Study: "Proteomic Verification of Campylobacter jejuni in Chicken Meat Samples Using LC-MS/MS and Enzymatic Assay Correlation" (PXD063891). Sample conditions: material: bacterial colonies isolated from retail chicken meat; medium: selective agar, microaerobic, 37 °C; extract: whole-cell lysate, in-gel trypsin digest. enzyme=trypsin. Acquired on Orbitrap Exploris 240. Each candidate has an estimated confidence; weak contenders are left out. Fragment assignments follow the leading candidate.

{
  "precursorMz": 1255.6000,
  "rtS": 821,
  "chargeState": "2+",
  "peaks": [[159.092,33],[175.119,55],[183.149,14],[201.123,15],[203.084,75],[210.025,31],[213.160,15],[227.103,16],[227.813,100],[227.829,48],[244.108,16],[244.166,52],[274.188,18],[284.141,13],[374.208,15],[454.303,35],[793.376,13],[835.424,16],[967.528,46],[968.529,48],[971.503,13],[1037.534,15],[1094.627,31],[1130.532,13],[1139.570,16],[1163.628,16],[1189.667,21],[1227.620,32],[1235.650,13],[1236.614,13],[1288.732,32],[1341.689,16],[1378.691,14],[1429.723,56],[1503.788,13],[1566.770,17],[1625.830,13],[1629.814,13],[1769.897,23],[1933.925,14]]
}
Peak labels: 244.166: y2, 454.303: y4, 967.528: y8, 1139.570: y10, 244.108: b2, 159.092: W immonium, 968.529: y8 isotope
Likeliest peptide: WGFTSYGSGDLLSGDPETWPLPK 60% / something unlisted 40%